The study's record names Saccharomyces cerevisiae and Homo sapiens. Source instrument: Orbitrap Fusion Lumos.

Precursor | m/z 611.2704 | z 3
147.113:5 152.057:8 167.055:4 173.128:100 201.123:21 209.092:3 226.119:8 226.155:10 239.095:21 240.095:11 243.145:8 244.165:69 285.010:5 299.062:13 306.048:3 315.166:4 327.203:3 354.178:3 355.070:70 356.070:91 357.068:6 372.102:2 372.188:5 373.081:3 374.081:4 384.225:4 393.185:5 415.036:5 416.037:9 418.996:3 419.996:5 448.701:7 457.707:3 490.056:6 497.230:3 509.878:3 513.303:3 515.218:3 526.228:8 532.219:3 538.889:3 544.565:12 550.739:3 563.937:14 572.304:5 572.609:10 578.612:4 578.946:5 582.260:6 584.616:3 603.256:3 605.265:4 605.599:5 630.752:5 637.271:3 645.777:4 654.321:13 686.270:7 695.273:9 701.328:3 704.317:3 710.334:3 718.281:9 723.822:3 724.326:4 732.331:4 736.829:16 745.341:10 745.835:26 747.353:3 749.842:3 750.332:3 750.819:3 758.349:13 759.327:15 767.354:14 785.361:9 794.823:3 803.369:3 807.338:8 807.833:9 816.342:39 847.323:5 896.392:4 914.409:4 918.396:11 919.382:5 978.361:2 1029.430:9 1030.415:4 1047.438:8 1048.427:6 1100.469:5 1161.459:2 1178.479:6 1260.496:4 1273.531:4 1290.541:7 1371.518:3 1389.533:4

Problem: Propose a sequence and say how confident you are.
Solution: SINKEC[+57.0215]ADEMKTT[+79.9663]PK
How sure: 0.95
Alternative assignments: SINKEC[+57.0215]ADEMKT[+79.9663]TPK (0.05)

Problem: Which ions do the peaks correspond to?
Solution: y1 at 147.113, a2 at 173.128, b2 at 201.123, y2-H2O at 226.155, int NK at 243.145, y2 at 244.165, b3 at 315.166, y3-H3PO4 at 327.203, int NKE-H2O at 354.178, int NKE at 372.188, y6²⁺ at 393.185, y7-H2O²⁺ at 448.701, y7²⁺ at 457.707, y8²⁺ at 515.218, y4 at 526.228, int NKEC[+57.0215] at 532.219, y13³⁺ at 544.565, y9²⁺ at 550.739, b5 at 572.304, parent-H3PO4³⁺ at 578.612, parent-H3PO4³⁺ 13C at 578.946, y14³⁺ at 582.260, parent-H2O³⁺ at 605.265, parent-NH3³⁺ at 605.599, y10²⁺ at 630.752, y5 at 654.321, y11-H2O²⁺ at 686.270, y11²⁺ at 695.273, b12²⁺ at 704.317, y12-H3PO4²⁺ at 710.334, b6 at 732.331, b13-H3PO4²⁺ at 745.835, y12²⁺ at 759.327, y6-H2O at 767.354, y6 at 785.361, b13²⁺ at 794.823, b7 at 803.369, y13-H2O²⁺ at 807.338, y13-NH3²⁺ at 807.833, y13²⁺ at 816.342, y7-H2O at 896.392, y7 at 914.409, b8 at 918.396, y8 at 1029.430, b9-NH3 at 1030.415, b9 at 1047.438, b9 13C at 1048.427, y9 at 1100.469, b10-NH3 at 1161.459, b10 at 1178.479, y10 at 1260.496, y11-H2O at 1371.518, y11 at 1389.533